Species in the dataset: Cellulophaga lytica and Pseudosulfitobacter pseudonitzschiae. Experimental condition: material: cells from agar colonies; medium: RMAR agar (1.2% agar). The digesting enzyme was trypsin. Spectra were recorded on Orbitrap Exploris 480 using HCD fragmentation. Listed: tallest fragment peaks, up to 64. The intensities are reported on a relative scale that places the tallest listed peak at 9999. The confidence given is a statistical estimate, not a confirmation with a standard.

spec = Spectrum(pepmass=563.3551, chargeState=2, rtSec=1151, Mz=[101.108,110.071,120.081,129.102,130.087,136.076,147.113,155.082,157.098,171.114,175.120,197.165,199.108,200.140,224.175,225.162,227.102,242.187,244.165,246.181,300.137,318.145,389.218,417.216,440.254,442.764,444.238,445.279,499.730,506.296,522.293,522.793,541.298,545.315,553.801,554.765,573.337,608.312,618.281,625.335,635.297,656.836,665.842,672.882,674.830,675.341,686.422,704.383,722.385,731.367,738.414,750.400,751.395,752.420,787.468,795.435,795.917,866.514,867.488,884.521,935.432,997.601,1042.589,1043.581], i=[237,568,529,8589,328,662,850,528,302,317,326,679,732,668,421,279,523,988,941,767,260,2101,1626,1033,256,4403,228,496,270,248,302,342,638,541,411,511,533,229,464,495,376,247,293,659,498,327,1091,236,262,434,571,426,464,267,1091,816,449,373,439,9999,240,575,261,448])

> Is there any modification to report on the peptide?
Modifications to report: none.

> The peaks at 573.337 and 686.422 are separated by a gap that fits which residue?
It works out to 113.085, which fits leucine or isoleucine (L/I) (residue mass 113.084).

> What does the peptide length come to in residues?
It contains 10 residues.

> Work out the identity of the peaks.
y1 (147.113), y4 (445.279), y5 (573.337), y6 (686.422), y7 (787.468), y8 (884.521), y8 2+ (442.764), y9 (997.601), b2 (242.187), b8 (866.514), y1-H2O (129.102), y1-NH3 (130.087), y8-NH3 (867.488), b2-H2O (224.175), b2-NH3 (225.162), a1 (101.108), int PTLQ (440.254), int PTLQGQ (625.335)

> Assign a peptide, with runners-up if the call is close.
KIPTLQGQIK, probability 99%

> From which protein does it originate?
tRNA pseudouridine synthase B (truB, F0RDI4, Cellulophaga lytica), residues 69 to 78.

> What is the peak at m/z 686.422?
m/z 686.422 is identified as y6, representing the last 6 residues (LQGQIK), charge 1+.